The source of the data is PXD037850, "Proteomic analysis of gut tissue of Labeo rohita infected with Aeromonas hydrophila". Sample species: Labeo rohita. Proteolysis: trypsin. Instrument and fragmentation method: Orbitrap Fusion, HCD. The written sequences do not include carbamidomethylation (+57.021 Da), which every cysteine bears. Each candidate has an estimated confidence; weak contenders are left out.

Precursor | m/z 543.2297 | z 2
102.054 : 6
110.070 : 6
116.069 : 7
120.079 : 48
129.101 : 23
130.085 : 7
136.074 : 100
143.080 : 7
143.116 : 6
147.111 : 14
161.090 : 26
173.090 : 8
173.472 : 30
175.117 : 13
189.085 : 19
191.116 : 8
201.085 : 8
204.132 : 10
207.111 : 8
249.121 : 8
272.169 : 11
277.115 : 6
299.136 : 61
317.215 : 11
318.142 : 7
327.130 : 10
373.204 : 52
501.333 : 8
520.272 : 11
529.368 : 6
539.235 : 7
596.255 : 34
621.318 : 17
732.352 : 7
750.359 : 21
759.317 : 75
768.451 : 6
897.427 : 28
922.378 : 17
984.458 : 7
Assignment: YYYGCGFR (high)
Theoretical neutral mass: 1084.4437 Da | Error: +1.1 ppm | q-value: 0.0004 | Residues the ladder does not order: C5-F7
Fragment assignments:
175.117 → y1
539.235 → y4
596.255 → y5
759.317 → y6
922.378 → y7
327.130 → b2
299.136 → a2
120.079 → immonium F
136.074 → immonium Y
Probably mixed in: TSFETFPEK/2 at m/z 543.26, with y1 147.111, b2 189.085, y3 373.204, y4 520.272, y5 621.318, y6 750.359, y7 897.427, y8 984.458